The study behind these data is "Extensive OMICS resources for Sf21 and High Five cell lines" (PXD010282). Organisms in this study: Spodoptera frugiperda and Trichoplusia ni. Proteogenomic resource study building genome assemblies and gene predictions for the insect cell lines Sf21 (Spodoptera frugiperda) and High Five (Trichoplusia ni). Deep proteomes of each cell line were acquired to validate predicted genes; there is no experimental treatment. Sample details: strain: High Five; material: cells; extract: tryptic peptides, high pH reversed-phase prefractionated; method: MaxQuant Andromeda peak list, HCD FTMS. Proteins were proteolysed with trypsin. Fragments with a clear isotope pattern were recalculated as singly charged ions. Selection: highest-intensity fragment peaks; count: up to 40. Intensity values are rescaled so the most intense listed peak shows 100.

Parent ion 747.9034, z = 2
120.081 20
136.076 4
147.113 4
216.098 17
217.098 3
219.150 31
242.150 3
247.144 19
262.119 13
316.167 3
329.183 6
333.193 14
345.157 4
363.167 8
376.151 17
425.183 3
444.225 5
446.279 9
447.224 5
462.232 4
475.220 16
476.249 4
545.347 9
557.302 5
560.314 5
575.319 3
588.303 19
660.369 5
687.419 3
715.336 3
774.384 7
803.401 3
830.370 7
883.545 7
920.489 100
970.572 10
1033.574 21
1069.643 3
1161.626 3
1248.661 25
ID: VFSQLPYDVLWK
ID confidence: 0.75
Alternative assignments: VFSQLPYDVIWK (prob. 0.25)
The sequence fits with Ile and with Leu.
Fragment matches under the best match:
  147.113 y1
  333.193 y2
  446.279 y3
  545.347 y4
  660.369 y5
  920.489 y7
  1033.574 y8
  1161.626 y9
  1248.661 y10
  247.144 b2
  462.232 b4
  575.319 b5
  316.167 b3-H2O
  444.225 b4-H2O
  557.302 b5-H2O
  219.150 a2
  216.098 int. SQ
  242.150 int. QL
  329.183 int. SQL
  345.157 int. FSQ-H2O
  363.167 int. FSQ
  376.151 int. PYD
  475.220 int. PYDV
  476.249 int. FSQL
  588.303 int. PYDVL
  774.384 int. PYDVLW
  120.081 immonium F
  136.076 immonium Y